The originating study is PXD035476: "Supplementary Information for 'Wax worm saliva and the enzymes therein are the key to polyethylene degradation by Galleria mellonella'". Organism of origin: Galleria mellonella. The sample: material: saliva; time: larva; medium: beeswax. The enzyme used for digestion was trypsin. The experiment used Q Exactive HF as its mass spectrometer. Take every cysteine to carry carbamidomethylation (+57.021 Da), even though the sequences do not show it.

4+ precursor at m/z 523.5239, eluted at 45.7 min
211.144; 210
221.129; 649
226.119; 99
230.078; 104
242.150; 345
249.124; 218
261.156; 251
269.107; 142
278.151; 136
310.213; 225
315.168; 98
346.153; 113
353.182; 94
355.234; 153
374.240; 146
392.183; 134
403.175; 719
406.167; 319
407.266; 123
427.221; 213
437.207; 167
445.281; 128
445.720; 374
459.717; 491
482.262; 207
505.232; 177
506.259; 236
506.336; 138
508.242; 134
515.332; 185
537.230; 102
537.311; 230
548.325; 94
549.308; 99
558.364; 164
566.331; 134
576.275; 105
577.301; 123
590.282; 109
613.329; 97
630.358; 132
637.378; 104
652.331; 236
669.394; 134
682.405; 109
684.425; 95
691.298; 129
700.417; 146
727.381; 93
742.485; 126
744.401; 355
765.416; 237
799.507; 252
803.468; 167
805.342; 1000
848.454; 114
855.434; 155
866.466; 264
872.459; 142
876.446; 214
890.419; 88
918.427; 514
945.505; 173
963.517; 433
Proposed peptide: MHHVADNIPIPTLDYLNK
Certainty: 0.99
Modified residues: none; Formula: C94H147N25O27S; Error: +2.2 ppm; Share of listed intensity explained: 50%; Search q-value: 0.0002; Neutral mass: 2090.066 Da; Stretches of unproven order: M1-H2, D14-Y15, N17-K18
Labelled peaks:
m/z 211.144: IP internal
m/z 230.078: DN internal
m/z 261.156: y2
m/z 269.107: b2
m/z 346.153: b6(2+)
m/z 374.240: y3
m/z 392.183: LDY internal
m/z 403.175: b7(2+)
m/z 406.167: b3
m/z 427.221: PTLD internal
m/z 459.717: b8(2+)
m/z 482.262: y8(2+)
m/z 505.232: b4
m/z 508.242: b9(2+)
m/z 576.275: b5
m/z 590.282: PTLDY internal
m/z 652.331: y5
m/z 691.298: b6
m/z 765.416: y6
m/z 805.342: b7
m/z 848.454: y7-H2O
m/z 866.466: y7
m/z 918.427: b8
m/z 945.505: y8-H2O
m/z 963.517: y8